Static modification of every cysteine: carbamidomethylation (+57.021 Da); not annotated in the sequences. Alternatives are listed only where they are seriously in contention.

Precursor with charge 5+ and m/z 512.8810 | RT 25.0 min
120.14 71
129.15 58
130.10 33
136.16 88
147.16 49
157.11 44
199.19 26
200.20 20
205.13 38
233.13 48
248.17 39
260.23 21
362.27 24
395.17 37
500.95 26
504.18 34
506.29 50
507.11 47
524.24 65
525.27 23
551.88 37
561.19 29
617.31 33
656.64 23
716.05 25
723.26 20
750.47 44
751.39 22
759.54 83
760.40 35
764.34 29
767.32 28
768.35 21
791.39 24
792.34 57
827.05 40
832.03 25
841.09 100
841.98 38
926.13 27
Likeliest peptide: KSQLEHILLRPDSYIGSVEFTK - probable, 90%
Mods: none; Molecular formula: C116H186N30O35; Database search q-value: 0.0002; Source protein: DNA topoisomerase 2 (Top2, P15348); Residues: 17-38; Organism: Drosophila melanogaster; Measured neutral mass: 2559.369 Da; Residues the ladder does not order: K1-H6, I7-D12, S17-V18
Interpreted peaks: y1 147.16 | y2 248.17 | y3 395.17 | y4 524.24 | y7 767.32 | b6 723.26 | b6^2+ 362.27 | b12^2+ 716.05 | b13^2+ 759.54 | b14^2+ 841.09 | b14^3+ 561.19 | b16^2+ 926.13 | y1-18 129.15 | b2-17 199.19 | b14-18^2+ 832.03 | imm F 120.14 | imm Y 136.16 | y4 isotope 525.27

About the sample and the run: The study's record names Drosophila melanogaster and Homo sapiens. Conditions of this sample: strain: S2. Peptides were generated by digestion with trypsin. Data were collected on Orbitrap Fusion. Fragments were measured at unit resolution, so match them within 0.5 m/z.